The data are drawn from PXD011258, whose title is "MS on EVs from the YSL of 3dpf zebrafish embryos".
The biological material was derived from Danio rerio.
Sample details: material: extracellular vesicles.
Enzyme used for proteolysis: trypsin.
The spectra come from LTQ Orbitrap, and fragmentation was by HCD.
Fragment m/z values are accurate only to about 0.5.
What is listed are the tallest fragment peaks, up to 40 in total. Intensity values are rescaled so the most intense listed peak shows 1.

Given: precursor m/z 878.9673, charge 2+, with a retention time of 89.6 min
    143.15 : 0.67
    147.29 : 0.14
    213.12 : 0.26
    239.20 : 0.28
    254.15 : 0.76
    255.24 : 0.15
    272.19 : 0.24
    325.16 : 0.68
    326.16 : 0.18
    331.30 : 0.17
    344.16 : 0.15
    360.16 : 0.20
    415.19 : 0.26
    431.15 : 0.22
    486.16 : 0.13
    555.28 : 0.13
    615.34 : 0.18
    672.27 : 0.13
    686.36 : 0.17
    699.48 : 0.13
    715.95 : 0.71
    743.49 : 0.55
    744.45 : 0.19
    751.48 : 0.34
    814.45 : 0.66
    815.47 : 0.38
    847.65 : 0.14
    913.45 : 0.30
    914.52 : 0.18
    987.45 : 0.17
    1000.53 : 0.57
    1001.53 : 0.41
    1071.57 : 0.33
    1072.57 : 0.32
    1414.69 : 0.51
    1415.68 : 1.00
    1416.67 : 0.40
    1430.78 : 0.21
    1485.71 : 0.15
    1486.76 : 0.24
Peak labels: 254.15 [b2-H2O+], 325.16 [b3-H2O+], 143.15 [a1+], 814.45 [y9+], 1000.53 [y11+], 743.49 [y8+ or y16++], 1414.69 [y15+], 1001.53 [y11+ isotope], 815.47 [y9+ isotope], 1071.57 [y12+], 913.45 [y10+], 272.19 [b2+], 914.52 [y10+ isotope], 615.34 [y6+], 686.36 [y7+ or b6+], 331.30 [y3+], 1485.71 [y16+], 555.28 [b5+]
Proposed peptide: [+57.0215]-ITAPDMASVAGAANVAIK
Est. probability: 0.65
Close rivals: something else, probability 0.35
Precursor neutral mass: 1755.920 Da